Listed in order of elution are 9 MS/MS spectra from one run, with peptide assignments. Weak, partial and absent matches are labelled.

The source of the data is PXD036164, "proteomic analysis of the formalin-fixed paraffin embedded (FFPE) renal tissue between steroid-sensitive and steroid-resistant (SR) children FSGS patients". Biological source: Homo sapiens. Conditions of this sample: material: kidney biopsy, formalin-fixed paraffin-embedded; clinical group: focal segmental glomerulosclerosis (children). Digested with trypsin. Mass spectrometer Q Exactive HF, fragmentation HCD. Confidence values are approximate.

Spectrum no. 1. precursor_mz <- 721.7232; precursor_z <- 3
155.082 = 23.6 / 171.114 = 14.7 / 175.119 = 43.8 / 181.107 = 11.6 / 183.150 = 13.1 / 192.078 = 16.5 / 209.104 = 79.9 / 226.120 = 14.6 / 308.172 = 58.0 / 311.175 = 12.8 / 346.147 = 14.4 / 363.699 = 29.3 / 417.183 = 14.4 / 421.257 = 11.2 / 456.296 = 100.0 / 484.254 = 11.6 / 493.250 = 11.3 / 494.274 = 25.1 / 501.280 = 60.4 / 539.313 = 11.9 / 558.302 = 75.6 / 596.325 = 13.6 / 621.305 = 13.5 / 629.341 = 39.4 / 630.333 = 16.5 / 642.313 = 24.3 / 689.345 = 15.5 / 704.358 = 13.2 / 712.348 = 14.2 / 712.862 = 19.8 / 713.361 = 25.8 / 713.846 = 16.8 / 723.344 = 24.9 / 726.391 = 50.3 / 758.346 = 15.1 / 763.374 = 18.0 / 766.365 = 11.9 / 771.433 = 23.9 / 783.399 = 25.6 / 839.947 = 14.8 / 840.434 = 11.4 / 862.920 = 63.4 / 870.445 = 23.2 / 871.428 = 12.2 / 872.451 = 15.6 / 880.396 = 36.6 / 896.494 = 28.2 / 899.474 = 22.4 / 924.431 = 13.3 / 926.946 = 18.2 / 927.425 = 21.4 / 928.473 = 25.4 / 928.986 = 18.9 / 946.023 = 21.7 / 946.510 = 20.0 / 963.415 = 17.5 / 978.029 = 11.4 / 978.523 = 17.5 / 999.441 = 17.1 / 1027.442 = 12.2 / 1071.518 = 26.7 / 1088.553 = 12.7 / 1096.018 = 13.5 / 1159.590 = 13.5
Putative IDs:
1. AHVIVM(+15.99)AATNRPN(+0.98)SIDPALR (confidence 40%)
2. AHVIVM(+15.99)AATN(+0.98)RPNSIDPALR (confidence 35%)
Assignments (top candidate):
y1+: 175.119
a2+: 181.107
b2+: 209.104
b3+: 308.172
b4+: 421.257
y4+: 456.296
b12-H2O++: 630.333
y7+: 771.433
y18-CH4SO++: 946.023
y18++: 978.029
y18++ iso1: 978.523

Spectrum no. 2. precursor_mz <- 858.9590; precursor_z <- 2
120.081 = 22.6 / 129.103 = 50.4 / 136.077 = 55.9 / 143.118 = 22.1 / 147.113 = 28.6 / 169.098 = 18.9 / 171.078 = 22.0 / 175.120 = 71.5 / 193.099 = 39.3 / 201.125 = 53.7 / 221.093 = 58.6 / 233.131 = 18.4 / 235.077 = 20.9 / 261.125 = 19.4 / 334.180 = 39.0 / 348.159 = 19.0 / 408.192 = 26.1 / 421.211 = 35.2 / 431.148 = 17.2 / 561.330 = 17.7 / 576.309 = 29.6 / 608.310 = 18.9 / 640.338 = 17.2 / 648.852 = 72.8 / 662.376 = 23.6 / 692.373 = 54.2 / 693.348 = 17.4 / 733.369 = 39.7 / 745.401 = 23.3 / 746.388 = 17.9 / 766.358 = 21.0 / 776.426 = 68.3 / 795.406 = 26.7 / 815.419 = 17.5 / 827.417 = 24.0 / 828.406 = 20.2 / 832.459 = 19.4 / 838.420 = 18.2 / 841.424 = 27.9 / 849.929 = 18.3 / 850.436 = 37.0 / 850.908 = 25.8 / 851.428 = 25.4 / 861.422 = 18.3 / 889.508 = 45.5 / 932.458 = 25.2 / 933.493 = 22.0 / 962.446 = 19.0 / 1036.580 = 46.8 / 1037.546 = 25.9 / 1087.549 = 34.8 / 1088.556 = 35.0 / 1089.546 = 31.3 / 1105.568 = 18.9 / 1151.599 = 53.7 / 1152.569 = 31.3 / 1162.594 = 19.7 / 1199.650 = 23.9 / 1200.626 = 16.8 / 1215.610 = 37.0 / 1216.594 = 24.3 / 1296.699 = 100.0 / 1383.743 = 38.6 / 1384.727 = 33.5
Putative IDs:
1. GYISPYFINTSK(+14.02)GQK (confidence 85%)
Modifications: methylation on K12
Chemical formula: C80H121N19O23
Bonds covered: 11 of 14
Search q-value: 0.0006
From protein: 60 kDa heat shock protein, mitochondrial (HSPD1, P10809)
Assignments:
imm F: 120.081
y1-H2O+: 129.103
imm Y: 136.077
y1+: 147.113
a2+: 193.099
IS internal: 201.125
b2+: 221.093
PY-CO internal: 233.131
PY internal: 261.125
b3+: 334.180
SPY internal: 348.159
PYF internal: 408.192
b4+: 421.211
y5+: 561.330
y11-NH3++: 640.338
y11++: 648.852
y6+: 662.376
y12++: 692.373
b12++: 693.348
y7+: 776.426
b7+: 828.406
prec-H2O++: 849.929
prec-NH3++: 850.436
y8+: 889.508
y9+: 1036.580
y10+: 1199.650
y11+: 1296.699
y12+: 1383.743

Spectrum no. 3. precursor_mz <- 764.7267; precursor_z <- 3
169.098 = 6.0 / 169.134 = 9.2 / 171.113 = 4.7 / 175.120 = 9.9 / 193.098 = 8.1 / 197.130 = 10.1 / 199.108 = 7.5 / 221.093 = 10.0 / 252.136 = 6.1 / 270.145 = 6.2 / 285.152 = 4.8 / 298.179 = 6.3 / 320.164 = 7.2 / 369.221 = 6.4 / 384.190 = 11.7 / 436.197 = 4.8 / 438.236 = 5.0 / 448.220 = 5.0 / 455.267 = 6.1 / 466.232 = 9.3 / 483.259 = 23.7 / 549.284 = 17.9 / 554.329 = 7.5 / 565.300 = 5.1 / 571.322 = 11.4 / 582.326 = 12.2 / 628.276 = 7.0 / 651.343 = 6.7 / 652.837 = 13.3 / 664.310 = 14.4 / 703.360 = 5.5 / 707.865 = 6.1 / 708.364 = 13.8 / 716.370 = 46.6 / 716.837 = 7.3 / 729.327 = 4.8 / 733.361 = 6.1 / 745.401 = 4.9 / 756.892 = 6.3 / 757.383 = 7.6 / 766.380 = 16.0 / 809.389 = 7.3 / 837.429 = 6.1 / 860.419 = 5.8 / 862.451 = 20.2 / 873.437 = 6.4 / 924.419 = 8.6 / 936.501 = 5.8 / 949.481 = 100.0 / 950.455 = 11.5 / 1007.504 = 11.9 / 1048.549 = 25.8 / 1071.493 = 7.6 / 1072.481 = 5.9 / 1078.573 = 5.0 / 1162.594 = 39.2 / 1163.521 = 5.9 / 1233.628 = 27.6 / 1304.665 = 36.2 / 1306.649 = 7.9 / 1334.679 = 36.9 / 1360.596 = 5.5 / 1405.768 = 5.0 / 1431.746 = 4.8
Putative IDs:
1. GYVK(+27.99)AGPWTPEAAVEHPEAVR (confidence 90%)
Modifications: formylation on K4
Chemical formula: C104H154N28O31
Bonds covered: 10 of 20
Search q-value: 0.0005
From protein: Betaine--homocysteine S-methyltransferase 1 (BHMT, Q93088)
Assignments:
y1+: 175.120
a2+: 193.098
b2+: 221.093
b3+: 320.164
y5+: 571.322
y12++: 652.837
y13++: 703.360
y7+: 837.429
y16++: 873.437
y8+: 936.501
y10+: 1078.573
y12+: 1304.665

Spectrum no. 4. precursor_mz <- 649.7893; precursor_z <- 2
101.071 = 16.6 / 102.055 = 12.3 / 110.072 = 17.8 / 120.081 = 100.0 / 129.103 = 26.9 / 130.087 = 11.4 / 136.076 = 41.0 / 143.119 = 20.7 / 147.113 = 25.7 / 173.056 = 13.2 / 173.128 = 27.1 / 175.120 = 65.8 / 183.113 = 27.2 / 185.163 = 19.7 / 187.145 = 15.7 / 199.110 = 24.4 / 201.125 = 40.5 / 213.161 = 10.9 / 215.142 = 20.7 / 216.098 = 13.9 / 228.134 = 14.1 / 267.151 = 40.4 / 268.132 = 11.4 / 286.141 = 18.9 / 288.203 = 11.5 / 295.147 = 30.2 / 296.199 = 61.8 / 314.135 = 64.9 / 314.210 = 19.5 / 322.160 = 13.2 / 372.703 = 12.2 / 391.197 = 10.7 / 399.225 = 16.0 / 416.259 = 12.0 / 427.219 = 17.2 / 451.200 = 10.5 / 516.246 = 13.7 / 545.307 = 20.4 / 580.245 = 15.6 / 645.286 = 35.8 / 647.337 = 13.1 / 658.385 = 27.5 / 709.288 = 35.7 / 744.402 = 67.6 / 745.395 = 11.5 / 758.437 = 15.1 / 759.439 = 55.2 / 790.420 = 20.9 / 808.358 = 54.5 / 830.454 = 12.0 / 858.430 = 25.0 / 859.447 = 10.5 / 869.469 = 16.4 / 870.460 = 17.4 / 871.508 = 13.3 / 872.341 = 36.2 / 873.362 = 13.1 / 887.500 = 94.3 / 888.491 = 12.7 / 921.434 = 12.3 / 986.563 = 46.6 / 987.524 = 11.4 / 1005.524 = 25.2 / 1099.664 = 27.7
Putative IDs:
1. (+27.99)-LGDLYEEEM(+15.99)R (confidence 85%)
Modifications: formylation on the N-terminus and oxidation on M9
Chemical formula: C54H83N13O22S
Bonds covered: 8 of 9
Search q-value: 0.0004
From protein: Vimentin (VIM, P08670)
Assignments:
imm E: 102.055
imm Y: 136.076
y1+: 175.120
b2+: 199.110
a3+: 286.141
b3+: 314.135
y2+: 322.160
a4+: 399.225
b4+: 427.219
y3+: 451.200
y4-CH4SO+: 516.246
y4+: 580.245
y5-CH4SO+: 645.286
y5+: 709.288
y6-CH4SO+: 808.358
y6+: 872.341
y7-CH4SO+: 921.434

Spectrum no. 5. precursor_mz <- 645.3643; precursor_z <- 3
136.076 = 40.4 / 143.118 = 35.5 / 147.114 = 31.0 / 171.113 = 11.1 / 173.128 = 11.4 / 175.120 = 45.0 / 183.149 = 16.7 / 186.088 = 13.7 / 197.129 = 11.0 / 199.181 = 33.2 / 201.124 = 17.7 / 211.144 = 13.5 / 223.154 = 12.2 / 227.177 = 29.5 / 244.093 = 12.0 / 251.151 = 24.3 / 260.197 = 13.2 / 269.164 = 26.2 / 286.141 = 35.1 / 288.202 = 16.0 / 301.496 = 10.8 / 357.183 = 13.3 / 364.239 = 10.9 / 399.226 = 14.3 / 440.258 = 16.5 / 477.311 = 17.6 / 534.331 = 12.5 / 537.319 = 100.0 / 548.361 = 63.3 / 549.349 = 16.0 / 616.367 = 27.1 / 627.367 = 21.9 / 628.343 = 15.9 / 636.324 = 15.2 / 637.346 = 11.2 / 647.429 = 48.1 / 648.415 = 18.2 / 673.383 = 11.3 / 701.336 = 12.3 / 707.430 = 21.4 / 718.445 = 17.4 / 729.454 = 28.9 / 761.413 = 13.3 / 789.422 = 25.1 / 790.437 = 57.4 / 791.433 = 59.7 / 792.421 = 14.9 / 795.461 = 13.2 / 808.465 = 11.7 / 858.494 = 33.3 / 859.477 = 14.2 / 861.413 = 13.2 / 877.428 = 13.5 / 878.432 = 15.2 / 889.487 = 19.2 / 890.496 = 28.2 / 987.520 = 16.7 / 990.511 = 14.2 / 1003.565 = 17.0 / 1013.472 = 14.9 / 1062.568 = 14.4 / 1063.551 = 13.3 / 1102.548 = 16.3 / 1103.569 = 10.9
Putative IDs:
1. HILLAVANDEELN(+0.98)QLLK (confidence 55%)
2. HILLAVANDEELNQ(+0.98)LLK (confidence 45%)
Assignments (top candidate):
y1+: 147.114
a2+: 223.154
b2+: 251.151
y2+: 260.197
b3+: 364.239
b4+: 477.311
b5+: 548.361
y5+: 616.367
b6+: 647.429
y6+: 729.454
y7+: 858.494
y16-NH3++: 890.496
y8+: 987.520
y9+: 1102.548

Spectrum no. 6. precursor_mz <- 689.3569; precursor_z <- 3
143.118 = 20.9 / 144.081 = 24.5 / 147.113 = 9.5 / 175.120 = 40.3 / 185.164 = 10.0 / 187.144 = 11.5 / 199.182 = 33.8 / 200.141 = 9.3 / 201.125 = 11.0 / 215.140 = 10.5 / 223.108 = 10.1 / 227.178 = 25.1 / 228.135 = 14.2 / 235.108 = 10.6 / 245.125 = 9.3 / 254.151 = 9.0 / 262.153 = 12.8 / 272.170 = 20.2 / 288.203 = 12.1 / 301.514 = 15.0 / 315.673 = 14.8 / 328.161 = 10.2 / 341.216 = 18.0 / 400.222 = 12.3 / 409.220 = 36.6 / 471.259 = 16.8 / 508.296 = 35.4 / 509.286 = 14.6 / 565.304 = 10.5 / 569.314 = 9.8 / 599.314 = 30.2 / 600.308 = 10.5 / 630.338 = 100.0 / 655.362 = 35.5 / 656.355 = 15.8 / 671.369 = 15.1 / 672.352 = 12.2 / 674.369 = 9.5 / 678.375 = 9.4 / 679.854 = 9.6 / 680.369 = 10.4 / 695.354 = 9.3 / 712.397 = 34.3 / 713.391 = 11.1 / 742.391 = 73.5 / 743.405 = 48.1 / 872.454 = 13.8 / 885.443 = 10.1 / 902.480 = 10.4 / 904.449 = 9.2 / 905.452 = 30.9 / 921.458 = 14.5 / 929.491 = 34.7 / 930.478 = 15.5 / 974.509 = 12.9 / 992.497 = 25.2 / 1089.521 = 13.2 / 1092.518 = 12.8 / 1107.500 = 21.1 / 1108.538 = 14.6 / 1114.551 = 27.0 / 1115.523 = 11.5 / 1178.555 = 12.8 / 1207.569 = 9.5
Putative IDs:
1. (+57.02)-LTQAQIFDYGEIPNFPR (confidence 70%)
Assignments:
a1+: 143.118
y1+: 175.120
b2-H2O+: 254.151
y2+: 272.170
y5++: 315.673
QAQ internal: 328.161
b3+: 400.222
b4+: 471.259
b5+: 599.314
y5+: 630.338
b6+: 712.397
y6+: 743.405
y7+: 872.454
y8+: 929.491
b8+: 974.509
y10+: 1207.569

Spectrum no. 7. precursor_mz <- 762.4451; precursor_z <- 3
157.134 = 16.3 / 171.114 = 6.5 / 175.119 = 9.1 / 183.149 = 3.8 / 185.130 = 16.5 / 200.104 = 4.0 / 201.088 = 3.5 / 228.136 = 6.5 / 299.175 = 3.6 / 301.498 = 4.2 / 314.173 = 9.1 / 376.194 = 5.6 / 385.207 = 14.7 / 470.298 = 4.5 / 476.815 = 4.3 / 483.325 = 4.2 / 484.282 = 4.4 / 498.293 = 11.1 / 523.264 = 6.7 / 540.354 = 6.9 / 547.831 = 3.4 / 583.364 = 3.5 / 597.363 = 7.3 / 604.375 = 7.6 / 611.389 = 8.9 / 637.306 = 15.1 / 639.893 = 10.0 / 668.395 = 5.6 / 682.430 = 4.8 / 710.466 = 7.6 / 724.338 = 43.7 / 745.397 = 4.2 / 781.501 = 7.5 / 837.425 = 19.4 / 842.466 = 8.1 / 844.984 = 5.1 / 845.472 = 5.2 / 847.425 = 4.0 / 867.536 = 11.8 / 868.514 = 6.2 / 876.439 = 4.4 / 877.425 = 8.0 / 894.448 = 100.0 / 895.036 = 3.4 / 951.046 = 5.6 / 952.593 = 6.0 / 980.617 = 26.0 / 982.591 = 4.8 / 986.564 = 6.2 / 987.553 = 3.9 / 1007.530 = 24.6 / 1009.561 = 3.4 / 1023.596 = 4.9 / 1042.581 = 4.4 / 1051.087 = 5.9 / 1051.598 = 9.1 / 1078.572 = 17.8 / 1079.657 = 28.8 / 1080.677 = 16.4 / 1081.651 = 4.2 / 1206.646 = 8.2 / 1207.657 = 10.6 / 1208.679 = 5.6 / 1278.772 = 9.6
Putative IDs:
1. ALEALVAK(+14.02)GLVQALGLSNFNSR (confidence 85%)
Modifications: methylation on K8
Chemical formula: C102H173N29O30
Bonds covered: 18 of 21
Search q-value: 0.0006
From protein: Aldo-keto reductase family 1 member A1 (AKR1A1, P14550)
Assignments:
a2+: 157.134
VA internal: 171.114
y1+: 175.119
b2+: 185.130
QA internal: 200.104
EA internal: 201.088
VQ internal: 228.136
VQA internal: 299.175
b3+: 314.173
y3+: 376.194
b4+: 385.207
a5+: 470.298
b5+: 498.293
y4+: 523.264
b11++: 540.354
b6+: 597.363
b12++: 604.375
y5+: 637.306
b13++: 639.893
b7+: 668.395
y6+: 724.338
b16++: 781.501
y7+: 837.425
y16++: 844.984
b9+: 867.536
y8-H2O+: 876.439
y8-NH3+: 877.425
y8+: 894.448
y18++: 951.046
b10+: 980.617
y19++: 986.564
y9+: 1007.530
y20-NH3++: 1042.581
y20++: 1051.087
y10+: 1078.572
y11+: 1206.646
y11+ iso1: 1207.657
b13+: 1278.772

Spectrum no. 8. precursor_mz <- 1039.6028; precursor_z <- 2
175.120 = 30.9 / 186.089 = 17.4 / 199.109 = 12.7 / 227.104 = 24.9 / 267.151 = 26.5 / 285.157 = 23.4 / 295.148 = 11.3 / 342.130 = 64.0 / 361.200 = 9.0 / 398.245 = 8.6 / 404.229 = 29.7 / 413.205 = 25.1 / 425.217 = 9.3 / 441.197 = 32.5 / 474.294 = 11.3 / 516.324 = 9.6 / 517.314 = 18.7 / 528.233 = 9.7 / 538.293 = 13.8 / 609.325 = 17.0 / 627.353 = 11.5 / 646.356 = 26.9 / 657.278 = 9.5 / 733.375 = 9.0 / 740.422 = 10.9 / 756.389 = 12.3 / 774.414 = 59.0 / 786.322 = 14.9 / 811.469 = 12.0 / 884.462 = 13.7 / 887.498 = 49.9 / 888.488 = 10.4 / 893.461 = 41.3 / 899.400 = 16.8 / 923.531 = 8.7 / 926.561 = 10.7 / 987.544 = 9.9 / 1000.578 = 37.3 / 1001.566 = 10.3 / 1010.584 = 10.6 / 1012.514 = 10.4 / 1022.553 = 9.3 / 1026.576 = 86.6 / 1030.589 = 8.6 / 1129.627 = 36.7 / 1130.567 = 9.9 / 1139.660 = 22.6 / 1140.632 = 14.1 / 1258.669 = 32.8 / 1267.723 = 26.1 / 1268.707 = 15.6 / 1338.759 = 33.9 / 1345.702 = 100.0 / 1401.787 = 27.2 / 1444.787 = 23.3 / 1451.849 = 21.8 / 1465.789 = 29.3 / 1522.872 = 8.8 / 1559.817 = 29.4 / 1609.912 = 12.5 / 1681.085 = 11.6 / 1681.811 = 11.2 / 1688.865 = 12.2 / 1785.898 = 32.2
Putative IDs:
1. ANVIASALAQIPQK(+100.02)VLWR (confidence 85%)
Modifications: succinylation on K14
Chemical formula: C95H156N26O26
Bonds covered: 12 of 17
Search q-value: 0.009
From protein: UDP-glucuronosyltransferase 2B7 (UGT2B7, P16662)
Assignments:
y1+: 175.120
b2+: 186.089
b3+: 285.157
y2+: 361.200
b4+: 398.245
b7+: 627.353
b9+: 811.469
y7+: 1026.576
prec-H2O++: 1030.589
y8+: 1139.660
y9+: 1267.723
y10+: 1338.759
y11+: 1451.849
y12+: 1522.872
y13+: 1609.912

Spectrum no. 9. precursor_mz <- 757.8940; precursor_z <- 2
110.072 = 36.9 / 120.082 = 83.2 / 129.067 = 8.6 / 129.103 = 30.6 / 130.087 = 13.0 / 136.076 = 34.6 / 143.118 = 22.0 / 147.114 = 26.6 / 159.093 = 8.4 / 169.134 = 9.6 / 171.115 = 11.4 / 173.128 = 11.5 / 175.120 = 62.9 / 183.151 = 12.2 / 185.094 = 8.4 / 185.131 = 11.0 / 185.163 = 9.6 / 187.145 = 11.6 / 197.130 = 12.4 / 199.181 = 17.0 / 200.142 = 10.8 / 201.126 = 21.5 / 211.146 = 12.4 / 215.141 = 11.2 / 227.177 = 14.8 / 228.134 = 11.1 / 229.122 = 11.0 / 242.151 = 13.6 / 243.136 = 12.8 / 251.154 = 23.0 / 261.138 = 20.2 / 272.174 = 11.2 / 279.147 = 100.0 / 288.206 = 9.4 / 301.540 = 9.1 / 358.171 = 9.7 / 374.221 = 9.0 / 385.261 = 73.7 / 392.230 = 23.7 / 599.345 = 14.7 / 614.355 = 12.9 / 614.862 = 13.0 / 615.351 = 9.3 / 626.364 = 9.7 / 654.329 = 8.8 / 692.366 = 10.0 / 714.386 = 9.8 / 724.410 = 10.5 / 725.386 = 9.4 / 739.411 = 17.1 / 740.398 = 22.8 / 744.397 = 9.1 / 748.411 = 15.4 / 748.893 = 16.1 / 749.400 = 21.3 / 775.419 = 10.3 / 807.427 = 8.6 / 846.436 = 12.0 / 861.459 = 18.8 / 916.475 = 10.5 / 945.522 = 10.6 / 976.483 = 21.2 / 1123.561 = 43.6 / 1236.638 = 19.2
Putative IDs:
1. (+27.99)-LHIFDFDVDPLR (confidence 85%)
Modifications: formylation on the N-terminus
Chemical formula: C71H103N17O20
Bonds covered: 9 of 11
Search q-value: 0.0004
From protein: Sodium-coupled monocarboxylate transporter 2 (SLC5A12, Q1EHB4)
Assignments:
imm H: 110.072
imm F: 120.082
y1+: 175.120
PL-CO internal: 183.151
PL internal: 211.146
a2+: 251.154
b2-H2O+: 261.138
b2+: 279.147
y2+: 288.206
b3-H2O+: 374.221
y3+: 385.261
b3+: 392.230
y5+: 599.345
b5+: 654.329
y6+: 714.386
prec-H2O++: 748.893
prec-H2O++ iso1: 749.400
y7+: 861.459
y8+: 976.483
y9+: 1123.561
y10+: 1236.638